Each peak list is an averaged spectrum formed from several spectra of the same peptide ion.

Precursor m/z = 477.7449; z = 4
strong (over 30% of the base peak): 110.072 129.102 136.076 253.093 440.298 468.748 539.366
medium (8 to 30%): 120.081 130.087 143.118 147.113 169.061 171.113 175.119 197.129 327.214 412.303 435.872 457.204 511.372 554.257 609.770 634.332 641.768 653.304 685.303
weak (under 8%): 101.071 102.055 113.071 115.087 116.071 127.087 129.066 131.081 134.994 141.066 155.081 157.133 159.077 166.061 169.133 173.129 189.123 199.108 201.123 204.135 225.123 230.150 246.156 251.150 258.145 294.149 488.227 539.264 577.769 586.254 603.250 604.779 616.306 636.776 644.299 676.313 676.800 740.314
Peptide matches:
1. RVALVPTM(+15.99)GNLHDGHM(+15.99)K 0.99
Modified residues: oxidation on M8 and oxidation on M16; Molecular formula: C80H134N26O24S2; Backbone bonds with an ion: 10 of 16; Protein's organism: Escherichia coli
Assigned peaks: 110.072 [immonium H], 120.081 [b2-NH3²⁺], 129.102 [y1-H2O], 130.087 [y1-NH3], 147.113 [y1], 230.150 [y2-CH4SO], 294.149 [y2], 327.214 [b3], 412.303 [a4], 440.298 [b4], 457.204 [y12³⁺], 488.227 [y4], 511.372 [a5], 539.264 [y5-CH4SO], 539.366 [b5], 554.257 [y10-CH4SO²⁺], 586.254 [y10²⁺], 603.250 [y5], 604.779 [y11-CH4SO²⁺], 636.776 [y11²⁺], 653.304 [y12-CH4SO²⁺], 676.313 [y6-CH4SO], 685.303 [y12²⁺], 740.314 [y6]

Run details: Source organism: Escherichia coli. Precursor fragmentation: HCD.